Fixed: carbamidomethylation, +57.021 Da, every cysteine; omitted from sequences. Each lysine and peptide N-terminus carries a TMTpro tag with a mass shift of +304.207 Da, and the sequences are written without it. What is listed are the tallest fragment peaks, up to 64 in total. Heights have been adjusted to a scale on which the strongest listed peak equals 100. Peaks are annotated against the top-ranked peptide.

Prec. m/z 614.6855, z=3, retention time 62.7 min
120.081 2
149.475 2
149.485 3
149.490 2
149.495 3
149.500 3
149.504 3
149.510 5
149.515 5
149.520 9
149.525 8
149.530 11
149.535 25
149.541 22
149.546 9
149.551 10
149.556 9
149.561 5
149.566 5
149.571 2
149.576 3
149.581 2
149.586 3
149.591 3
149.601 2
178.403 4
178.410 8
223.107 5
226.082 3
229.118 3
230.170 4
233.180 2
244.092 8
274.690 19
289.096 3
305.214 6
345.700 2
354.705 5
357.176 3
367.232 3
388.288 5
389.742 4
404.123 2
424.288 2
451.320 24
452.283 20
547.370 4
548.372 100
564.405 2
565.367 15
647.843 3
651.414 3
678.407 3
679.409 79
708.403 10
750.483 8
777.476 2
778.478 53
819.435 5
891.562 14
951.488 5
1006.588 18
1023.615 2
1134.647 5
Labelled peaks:
| m/z | ion |
|---|---|
| 451.320 | y1 +K |
| 548.372 | y2 +P |
| 274.690 | y2^2+ |
| 708.403 | y3 +C |
| 354.705 | y3^2+ |
| 951.488 | y5 +DQ |
| 452.283 | b1 +F |
| 565.367 | b2 +L |
| 679.409 | b3 +N |
| 778.478 | b4 +V |
| 891.562 | b5 +L |
| 1006.588 | b6 +D |
| 1134.647 | b7 +Q |
| 819.435 | y4-NH3 |
| 424.288 | a1 |
| 651.414 | a3 |
| 750.483 | a4 |
| 229.118 | LD internal |
| 244.092 | DQ internal |
| 289.096 | QC internal |
| 357.176 | LDQ internal |
| 404.123 | DQC internal |
| 120.081 | F immonium |
| 305.214 | cleaved tag |
Best candidate: FLNVLDQCPK (high)
Modifications: only the fixed ones
Calculated mass: 1841.0366 Da
Share of listed intensity explained: 66%
Backbone bonds with an ion: 9 of 9
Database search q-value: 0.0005
Precursor neutral mass: 1841.035 Da
Cleavage: one end was not made by the enzyme
Stretches of unproven order: none

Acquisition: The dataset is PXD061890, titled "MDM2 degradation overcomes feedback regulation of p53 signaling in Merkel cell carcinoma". The sample was obtained from Homo sapiens. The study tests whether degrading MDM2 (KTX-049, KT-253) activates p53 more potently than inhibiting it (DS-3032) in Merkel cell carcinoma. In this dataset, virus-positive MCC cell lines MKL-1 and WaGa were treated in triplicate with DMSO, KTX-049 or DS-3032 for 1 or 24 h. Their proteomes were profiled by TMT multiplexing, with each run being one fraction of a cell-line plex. The digestion used trypsin. Acquisition details: instrument Orbitrap Fusion Lumos, fragmentation HCD.